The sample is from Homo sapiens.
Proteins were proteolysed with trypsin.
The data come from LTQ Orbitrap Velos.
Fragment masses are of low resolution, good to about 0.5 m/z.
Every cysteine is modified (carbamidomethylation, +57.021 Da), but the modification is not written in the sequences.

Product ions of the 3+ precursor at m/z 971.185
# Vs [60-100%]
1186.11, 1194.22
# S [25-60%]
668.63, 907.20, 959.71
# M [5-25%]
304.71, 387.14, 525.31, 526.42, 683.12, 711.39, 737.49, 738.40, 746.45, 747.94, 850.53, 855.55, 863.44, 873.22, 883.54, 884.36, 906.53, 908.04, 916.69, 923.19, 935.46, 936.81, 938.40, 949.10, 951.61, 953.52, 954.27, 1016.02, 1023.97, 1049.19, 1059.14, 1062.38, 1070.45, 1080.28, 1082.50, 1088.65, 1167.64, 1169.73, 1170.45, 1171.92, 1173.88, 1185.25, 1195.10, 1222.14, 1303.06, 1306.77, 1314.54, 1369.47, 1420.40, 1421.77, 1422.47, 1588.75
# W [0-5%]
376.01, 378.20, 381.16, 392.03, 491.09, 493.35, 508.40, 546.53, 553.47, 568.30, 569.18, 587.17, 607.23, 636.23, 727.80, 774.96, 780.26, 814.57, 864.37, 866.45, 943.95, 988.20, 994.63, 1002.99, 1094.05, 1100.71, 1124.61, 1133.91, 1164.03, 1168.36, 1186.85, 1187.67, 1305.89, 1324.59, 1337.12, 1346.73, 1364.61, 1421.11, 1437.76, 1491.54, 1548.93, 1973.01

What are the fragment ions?
- y4, 525.31
- y6, 737.49
- y13, 1548.93
- y13(2+), 774.96
- y15(2+), 873.22
- b5, 668.63
- b9, 1167.64
- b12(2+), 746.45
- b14(2+), 863.44
- b15(2+), 907.20
- b17(2+), 1023.97
- b20(2+), 1194.22
- y4-NH3, 508.40
- y8-H2O, 994.63
- y9-NH3, 1082.50
- y10-NH3, 1169.73
- y11-NH3, 1306.77
- y18-H2O(2+), 1049.19
- b11-NH3, 1346.73
- b20-H2O(2+), 1185.25
- a3, 387.14
- a7, 883.54
- b23(2+) or y23-H2O(2+), 1369.47
- y6 M+1, 738.40

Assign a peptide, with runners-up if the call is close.
- REERPENKKPVKPHSSFKPDNHVR (confidence 99%)

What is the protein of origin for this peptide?
Protein PRRC2C (PRRC2C, Q9Y520), residues 1289 to 1312.

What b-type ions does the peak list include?
b5, b9, b12, b14, b15, b17 and b20.